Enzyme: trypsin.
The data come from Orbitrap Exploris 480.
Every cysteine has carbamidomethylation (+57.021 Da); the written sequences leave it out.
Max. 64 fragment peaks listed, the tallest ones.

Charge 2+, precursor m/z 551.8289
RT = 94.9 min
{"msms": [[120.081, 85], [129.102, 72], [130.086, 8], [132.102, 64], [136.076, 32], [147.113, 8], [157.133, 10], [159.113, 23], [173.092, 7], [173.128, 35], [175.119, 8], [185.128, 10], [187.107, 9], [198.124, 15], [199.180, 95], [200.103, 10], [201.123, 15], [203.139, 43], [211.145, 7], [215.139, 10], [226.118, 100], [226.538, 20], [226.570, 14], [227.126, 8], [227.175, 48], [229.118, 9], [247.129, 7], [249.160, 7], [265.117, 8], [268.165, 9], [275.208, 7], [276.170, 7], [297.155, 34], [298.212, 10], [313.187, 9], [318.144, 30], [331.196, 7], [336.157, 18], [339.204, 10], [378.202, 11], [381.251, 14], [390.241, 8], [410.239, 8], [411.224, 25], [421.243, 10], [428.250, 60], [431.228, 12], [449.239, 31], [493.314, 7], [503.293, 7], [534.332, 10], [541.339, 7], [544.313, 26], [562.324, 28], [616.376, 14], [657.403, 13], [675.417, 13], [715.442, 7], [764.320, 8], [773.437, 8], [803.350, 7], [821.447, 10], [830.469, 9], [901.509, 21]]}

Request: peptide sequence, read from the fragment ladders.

Precursor m/z 551.8289 at 2+ works out to 1101.643 Da neutral mass.

y series from the C-terminal end, starting value H2O + H+ (19.018):
y1 132.102: +113.084 = L/I
y2 203.139: +71.037 = A
y3 331.196: +128.057 = Q
y4 428.250: +97.054 = P
y5 541.339: +113.089 = L/I
Spacing between the final y ion and MH+: 561.31 = a stretch that the mass alone does not identify

b ions read from the N-terminal end; the starting point is a proton (1.007):
b2 227.175: +226.168 = a mass that would fit L/I + L/I
b3 298.212: +71.037 = A
b5 562.324: +264.112 = perhaps T + Y (order unknown)

Putting the steps together: <226.168>A<264.112>LPQAL. This is not a full sequence. L = Leu or Ile.

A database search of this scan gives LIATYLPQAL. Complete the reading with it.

Gap 226.168 -> LI (226.168)
Gap 264.112 -> TY (264.111)
The whole peptide comes to 1101.643 Da, against 1101.643 measured.

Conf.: 0.99
Fragment annotation:
- y1, 132.102
- y2, 203.139
- y3, 331.196
- y4, 428.250
- y5, 541.339
- b2, 227.175
- b3, 298.212
- b5, 562.324
- y2-H2O, 185.128
- y3-H2O, 313.187
- y4-H2O, 410.239
- y4-NH3, 411.224
- b4-H2O, 381.251
- b5-H2O, 544.313
- b6-H2O, 657.403
- a2, 199.180
- a5, 534.332
- internal PQA, 297.155
- internal ATY-H2O, 318.144
- internal ATY, 336.157
- internal LPQ, 339.204
- internal TYL, 378.202
- internal IATY, 449.239
- imm(Y), 136.076